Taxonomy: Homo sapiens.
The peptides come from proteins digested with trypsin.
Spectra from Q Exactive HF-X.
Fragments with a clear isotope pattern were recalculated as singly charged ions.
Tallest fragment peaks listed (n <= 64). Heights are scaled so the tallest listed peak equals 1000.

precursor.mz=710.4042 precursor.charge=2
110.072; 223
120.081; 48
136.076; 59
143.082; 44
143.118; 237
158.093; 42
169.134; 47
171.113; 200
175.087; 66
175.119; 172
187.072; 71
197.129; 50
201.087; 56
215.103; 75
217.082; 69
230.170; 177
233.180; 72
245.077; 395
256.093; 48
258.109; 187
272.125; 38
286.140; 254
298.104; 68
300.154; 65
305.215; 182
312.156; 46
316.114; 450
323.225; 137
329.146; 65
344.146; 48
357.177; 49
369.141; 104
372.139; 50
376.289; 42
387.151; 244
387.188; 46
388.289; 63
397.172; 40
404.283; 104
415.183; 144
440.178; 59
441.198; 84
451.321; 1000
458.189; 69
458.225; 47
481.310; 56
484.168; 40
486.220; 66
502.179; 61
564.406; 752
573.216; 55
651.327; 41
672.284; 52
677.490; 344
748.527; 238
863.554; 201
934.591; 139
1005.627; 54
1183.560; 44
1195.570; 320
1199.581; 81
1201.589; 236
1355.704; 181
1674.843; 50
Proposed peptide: AVDEAADALLK[TMTpro] (confidence 99%)
Modified residues: a TMTpro tag on K11 | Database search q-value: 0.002 | Neutral mass: 1418.794 Da | Order taken from the database: A1-V2
Identified fragments:
110.072; 223 unassigned
120.081; 48 unassigned
136.076; 59 unassigned
143.082; 44 int AA
143.118; 237 a2
158.093; 42 unassigned
169.134; 47 unassigned
171.113; 200 b2
175.087; 66 unassigned
175.119; 172 unassigned
187.072; 71 int AD
197.129; 50 unassigned
201.087; 56 int EA
215.103; 75 int VD
217.082; 69 int DE-CO
230.170; 177 unassigned
233.180; 72 unassigned
245.077; 395 int DE
256.093; 48 unassigned
258.109; 187 int AAD
272.125; 38 int EAA
286.140; 254 b3
298.104; 68 int DEA-H2O
300.154; 65 int DAL
305.215; 182 whole tag
312.156; 46 unassigned
316.114; 450 int DEA
323.225; 137 unassigned
329.146; 65 int AADA
344.146; 48 int VDE
357.177; 49 unassigned
369.141; 104 unassigned
372.139; 50 unassigned
376.289; 42 unassigned
387.151; 244 int DEAA
387.188; 46 a4
388.289; 63 unassigned
397.172; 40 b4-H2O
404.283; 104 unassigned
415.183; 144 b4
440.178; 59 unassigned
441.198; 84 unassigned
451.321; 1000 y1
458.189; 69 unassigned
458.225; 47 a5
481.310; 56 unassigned
484.168; 40 unassigned
486.220; 66 b5
502.179; 61 unassigned
564.406; 752 y2
573.216; 55 unassigned
651.327; 41 unassigned
672.284; 52 b7
677.490; 344 y3
748.527; 238 y4
863.554; 201 y5
934.591; 139 y6
1005.627; 54 y7
1183.560; 44 unassigned
1195.570; 320 unassigned
1199.581; 81 unassigned
1201.589; 236 unassigned
1355.704; 181 unassigned
1674.843; 50 unassigned